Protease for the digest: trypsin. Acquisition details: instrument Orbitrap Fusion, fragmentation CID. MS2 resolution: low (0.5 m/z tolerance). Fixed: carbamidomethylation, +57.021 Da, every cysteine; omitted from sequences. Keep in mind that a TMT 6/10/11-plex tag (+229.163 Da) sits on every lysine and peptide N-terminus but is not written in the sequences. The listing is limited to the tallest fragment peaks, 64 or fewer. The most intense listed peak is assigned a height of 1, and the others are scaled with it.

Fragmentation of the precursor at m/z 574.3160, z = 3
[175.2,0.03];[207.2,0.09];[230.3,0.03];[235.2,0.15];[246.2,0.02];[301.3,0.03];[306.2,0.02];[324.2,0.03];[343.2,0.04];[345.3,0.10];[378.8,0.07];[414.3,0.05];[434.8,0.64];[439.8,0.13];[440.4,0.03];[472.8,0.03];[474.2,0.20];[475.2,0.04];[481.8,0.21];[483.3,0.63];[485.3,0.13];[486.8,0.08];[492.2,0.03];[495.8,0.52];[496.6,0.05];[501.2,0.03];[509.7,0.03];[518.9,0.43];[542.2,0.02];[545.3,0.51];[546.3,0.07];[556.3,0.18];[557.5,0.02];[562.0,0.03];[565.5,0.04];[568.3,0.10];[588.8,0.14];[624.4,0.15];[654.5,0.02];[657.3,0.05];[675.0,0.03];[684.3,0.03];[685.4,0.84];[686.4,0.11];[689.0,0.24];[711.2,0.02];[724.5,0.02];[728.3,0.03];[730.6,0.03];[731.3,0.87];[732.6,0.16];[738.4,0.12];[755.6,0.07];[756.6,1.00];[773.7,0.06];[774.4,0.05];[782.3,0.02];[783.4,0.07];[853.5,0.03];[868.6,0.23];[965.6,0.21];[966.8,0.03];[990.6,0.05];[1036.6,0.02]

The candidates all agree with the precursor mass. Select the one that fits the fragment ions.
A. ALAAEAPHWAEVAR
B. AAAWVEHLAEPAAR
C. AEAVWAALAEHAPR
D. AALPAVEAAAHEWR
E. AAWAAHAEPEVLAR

A fits best. b and y ions matched to peaks: 28 for A, 12 for B, 6 for C, 6 for D and 11 for E.

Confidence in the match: high, 99%
Fragment ions: 756.6: b6; 731.3: y6; 685.4: b5; 434.8: y7(2+); 483.3: y8(2+); 495.8: b8(2+); 545.3: y5; 518.9: y9(2+); 689.0: b11(2+); 868.6: y7; 965.6: y8; 474.2: y4; 556.3: b4; 624.4: b10(2+); 588.8: b9(2+); 485.3: b3; 738.4: b12(2+) or b6-18; 686.4: b5 M+1; 345.3: y3; 568.3: prec-18(3+); 486.8: b8-18(2+); 546.3: y5 M+1; 414.3: b2; 990.6: b8; 475.2: y4 M+1; 509.7: y9-18(2+); 301.3: b1; 175.2: y1; 853.5: b7; 654.5: y12(2+); 557.5: b4 M+1; 1036.6: y9; 246.2: y2